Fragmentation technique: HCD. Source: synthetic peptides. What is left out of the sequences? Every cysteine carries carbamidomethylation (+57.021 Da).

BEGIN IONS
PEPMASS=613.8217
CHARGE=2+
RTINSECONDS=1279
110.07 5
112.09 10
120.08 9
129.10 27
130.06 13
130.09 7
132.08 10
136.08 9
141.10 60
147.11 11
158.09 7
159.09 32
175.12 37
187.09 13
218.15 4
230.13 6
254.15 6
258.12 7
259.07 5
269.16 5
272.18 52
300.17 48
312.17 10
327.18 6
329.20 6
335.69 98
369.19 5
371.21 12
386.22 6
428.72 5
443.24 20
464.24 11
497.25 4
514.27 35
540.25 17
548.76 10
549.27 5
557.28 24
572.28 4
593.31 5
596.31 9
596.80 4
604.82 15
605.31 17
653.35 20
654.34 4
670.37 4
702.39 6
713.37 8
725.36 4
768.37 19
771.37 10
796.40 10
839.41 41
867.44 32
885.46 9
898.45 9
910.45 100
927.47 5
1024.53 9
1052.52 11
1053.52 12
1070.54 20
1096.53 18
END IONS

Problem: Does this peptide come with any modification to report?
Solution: No.

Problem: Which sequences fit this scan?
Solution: LWAADRAGGPGR (prob. 0.99)

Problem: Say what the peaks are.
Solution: 112.09 = imm R-NH3, 158.09 = y1-NH3, 159.09 = imm W, 175.12 = y1, 230.13 = internal WA-CO, 258.12 = internal WA, 272.18 = a2, 300.17 = b2, 312.17 = y3-NH3, 327.18 = y7-NH3^2, 329.20 = y3, 335.69 = y7^2, 369.19 = y4-NH3, 371.21 = b3, 386.22 = y4, 428.72 = y9^2, 443.24 = y5, 464.24 = y10^2, 497.25 = y6-NH3, 514.27 = y6, 548.76 = y11-NH3^2, 604.82 = precursor-H2O^2, 605.31 = precursor-NH3^2, 653.35 = y7-NH3, 670.37 = y7, 713.37 = b6, 768.37 = y8-NH3, 839.41 = y9-NH3, 898.45 = b9, 910.45 = y10-NH3, 927.47 = y10, 1024.53 = a11, 1052.52 = b11, 1053.52 = b11 isotope, 1096.53 = y11-NH3

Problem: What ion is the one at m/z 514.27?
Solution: m/z 514.27 is y6: the last 6 residues (AGGPGR), charge 1+.